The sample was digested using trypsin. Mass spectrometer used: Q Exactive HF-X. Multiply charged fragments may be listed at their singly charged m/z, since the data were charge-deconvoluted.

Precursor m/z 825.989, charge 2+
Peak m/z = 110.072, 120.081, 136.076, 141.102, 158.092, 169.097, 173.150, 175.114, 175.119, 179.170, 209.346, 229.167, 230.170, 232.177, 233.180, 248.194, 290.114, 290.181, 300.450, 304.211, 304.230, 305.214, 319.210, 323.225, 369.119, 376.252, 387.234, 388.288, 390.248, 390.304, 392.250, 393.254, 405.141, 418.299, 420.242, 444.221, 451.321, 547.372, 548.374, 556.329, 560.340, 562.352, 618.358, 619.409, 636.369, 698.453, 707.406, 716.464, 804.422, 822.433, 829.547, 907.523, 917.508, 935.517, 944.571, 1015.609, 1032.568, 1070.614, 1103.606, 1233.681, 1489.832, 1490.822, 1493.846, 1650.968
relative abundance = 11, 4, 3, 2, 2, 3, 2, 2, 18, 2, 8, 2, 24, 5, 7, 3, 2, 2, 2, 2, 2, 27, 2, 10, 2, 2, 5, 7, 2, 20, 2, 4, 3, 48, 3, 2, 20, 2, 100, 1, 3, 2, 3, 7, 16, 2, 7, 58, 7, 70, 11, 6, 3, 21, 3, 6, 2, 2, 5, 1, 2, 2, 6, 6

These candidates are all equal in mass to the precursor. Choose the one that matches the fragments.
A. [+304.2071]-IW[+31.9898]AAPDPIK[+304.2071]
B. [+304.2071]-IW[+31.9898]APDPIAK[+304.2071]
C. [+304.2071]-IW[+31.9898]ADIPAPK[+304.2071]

Answer: C

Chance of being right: 90%
Explained peaks: {"141.102": "internal PA-CO", "169.097": "internal PA", "290.114": "internal W[+31.9898]A", "305.214": "cleaved tag", "390.304": "a1", "405.141": "internal W[+31.9898]AD", "418.299": "b1", "451.321": "y1", "548.374": "y2", "618.358": "b2-H2O", "619.409": "y3", "636.369": "b2", "698.453": "y4-H2O", "707.406": "b3", "716.464": "y4", "804.422": "b4-H2O", "822.433": "b4", "829.547": "y5", "907.523": "a5", "917.508": "b5-H2O", "935.517": "b5", "944.571": "y6", "1015.609": "y7", "1032.568": "b6", "1103.606": "b7", "1233.681": "y8", "1650.968": "parent"}